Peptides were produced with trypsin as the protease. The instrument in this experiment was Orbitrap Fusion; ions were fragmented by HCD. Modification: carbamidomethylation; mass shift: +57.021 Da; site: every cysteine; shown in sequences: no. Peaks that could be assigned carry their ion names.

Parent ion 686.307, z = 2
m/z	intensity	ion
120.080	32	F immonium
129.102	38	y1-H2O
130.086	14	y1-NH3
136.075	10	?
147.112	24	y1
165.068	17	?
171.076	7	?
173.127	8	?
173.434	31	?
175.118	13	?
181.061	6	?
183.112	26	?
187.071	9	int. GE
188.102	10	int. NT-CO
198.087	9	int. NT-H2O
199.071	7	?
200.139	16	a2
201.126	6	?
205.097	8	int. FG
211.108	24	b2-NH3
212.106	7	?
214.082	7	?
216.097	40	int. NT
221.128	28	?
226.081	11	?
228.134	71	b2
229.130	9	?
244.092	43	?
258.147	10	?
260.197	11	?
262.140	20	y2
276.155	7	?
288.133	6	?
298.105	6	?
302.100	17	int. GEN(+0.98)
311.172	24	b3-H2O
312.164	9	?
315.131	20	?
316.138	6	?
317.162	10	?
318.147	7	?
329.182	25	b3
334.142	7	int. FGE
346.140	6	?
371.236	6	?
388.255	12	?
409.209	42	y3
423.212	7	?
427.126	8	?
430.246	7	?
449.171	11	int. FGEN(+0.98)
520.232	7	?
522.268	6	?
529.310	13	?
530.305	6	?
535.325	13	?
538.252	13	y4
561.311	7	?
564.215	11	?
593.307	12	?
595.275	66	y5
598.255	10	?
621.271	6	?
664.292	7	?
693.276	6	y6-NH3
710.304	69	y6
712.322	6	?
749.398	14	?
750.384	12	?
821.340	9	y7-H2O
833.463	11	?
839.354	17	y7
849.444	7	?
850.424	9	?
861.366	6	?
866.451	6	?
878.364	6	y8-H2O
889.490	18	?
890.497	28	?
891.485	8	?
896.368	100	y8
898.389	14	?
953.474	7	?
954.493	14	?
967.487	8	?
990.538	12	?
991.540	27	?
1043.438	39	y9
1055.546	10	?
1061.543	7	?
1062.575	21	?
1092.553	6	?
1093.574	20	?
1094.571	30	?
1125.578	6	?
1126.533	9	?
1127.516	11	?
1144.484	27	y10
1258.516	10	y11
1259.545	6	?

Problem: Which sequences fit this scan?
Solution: INTFGEN(+0.98)GEFDK [99%]

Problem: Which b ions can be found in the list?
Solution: b2 and b3.

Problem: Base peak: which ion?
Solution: m/z 896.368 is labelled y8, which refers to the last 8 residues (GENGEFDK), charge 1+.

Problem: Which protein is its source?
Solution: Tetratricopeptide repeat protein (HMPREF0397_0107, D5RA72), residues 9 to 20.